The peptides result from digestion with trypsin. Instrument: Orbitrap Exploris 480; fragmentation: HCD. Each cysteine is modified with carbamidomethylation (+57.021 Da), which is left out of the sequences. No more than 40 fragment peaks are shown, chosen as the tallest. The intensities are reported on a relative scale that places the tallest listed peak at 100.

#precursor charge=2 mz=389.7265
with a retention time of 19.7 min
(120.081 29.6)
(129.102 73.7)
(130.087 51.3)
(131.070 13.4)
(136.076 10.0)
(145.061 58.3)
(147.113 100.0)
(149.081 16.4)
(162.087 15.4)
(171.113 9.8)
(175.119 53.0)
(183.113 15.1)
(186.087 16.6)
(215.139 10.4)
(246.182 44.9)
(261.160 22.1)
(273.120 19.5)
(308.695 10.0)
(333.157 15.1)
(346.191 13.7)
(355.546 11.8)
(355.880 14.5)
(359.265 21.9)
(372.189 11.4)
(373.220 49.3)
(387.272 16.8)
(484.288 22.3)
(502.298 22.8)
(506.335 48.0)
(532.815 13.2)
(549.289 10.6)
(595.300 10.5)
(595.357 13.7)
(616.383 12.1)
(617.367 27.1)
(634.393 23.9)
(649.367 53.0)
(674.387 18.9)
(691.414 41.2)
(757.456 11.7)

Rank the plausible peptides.
SGQFLVK (prob. 0.99)

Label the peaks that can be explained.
[(147.113, "y1"), (246.182, "y2"), (359.265, "y3"), (506.335, "y4"), (634.393, "y5"), (691.414, "y6"), (145.061, "b2"), (273.120, "b3"), (129.102, "y1-18"), (130.087, "y1-17"), (617.367, "y5-17"), (674.387, "y6-17"), (186.087, "GQ internal"), (261.160, "FL internal"), (333.157, "GQF internal"), (120.081, "F immonium")]

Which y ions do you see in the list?
y1, y2, y3, y4, y5 and y6.

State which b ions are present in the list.
b2 and b3.

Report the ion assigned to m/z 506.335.
m/z 506.335 is identified as y4, representing the last 4 residues (FLVK), charge 1+.

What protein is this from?
Insulin-like growth factor 2 mRNA-binding protein 1 (IGF2BP1, Q9NZI8), residues 30 to 36.